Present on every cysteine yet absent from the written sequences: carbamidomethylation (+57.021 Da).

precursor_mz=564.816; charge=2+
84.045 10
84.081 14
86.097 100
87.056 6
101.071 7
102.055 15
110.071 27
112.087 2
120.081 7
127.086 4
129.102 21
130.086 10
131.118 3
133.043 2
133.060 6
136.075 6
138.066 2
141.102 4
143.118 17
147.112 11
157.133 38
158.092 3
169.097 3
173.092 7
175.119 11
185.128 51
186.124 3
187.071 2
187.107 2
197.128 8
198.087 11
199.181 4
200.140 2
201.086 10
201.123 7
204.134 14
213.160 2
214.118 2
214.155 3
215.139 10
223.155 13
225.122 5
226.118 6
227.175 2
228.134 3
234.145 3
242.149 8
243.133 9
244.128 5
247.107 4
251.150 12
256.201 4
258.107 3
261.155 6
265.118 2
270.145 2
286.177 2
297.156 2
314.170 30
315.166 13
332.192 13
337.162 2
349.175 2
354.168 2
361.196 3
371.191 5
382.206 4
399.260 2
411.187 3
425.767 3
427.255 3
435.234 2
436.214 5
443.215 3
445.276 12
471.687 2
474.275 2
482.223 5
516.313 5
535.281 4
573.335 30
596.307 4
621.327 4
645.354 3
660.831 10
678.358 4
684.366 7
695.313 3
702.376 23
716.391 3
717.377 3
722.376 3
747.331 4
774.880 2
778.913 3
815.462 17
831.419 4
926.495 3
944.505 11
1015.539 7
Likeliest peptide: unassigned
Observed mass: 1127.617 Da

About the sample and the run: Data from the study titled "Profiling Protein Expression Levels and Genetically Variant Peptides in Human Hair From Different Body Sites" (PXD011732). Organism of origin: Homo sapiens. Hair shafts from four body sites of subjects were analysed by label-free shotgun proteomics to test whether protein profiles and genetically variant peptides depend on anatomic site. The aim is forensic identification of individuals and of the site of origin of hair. The peptides result from digestion with trypsin. Setup: Q Exactive, HCD.